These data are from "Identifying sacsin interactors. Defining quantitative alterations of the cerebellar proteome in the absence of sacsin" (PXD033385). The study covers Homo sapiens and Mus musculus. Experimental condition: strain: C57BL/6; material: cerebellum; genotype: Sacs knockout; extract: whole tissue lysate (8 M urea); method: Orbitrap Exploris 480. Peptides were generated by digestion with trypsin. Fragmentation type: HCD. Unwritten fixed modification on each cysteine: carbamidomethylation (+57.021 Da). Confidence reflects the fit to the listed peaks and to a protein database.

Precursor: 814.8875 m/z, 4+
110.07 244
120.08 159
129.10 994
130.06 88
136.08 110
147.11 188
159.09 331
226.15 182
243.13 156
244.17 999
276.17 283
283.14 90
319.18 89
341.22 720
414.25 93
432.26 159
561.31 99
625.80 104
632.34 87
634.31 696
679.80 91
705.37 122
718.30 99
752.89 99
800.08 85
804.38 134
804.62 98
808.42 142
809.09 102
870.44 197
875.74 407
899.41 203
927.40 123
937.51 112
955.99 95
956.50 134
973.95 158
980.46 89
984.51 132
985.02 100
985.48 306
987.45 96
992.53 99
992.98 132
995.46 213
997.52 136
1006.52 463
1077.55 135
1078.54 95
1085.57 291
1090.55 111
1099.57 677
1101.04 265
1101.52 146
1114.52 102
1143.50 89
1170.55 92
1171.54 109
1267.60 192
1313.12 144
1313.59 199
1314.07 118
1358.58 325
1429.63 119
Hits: {"[+43.0058]-FKLEAPDADELPRSDFDPGQDTYQHPPK": "40%"}
Ions assigned: 110.07 = Imm-H | 120.08 = Imm-F | 129.10 = y1-18 | 136.08 = Imm-Y | 147.11 = y1 | 226.15 = y2-18 | 243.13 = LE internal | 244.17 = y2 | 283.14 = PGQ internal | 319.18 = b2 | 341.22 = y3 | 414.25 = b3-18 | 432.26 = b3 | 561.31 = b4 | 625.80 = y11-17^2 | 632.34 = b5 | 634.31 = y11^2 | 870.44 = y7 | 875.74 = y23^3 | 899.41 = y24^3 | 985.48 = y8 | 992.98 = y17^2 | 995.46 = b17^2 | 1170.55 = y10 | 1171.54 = y20^2 | 1267.60 = y11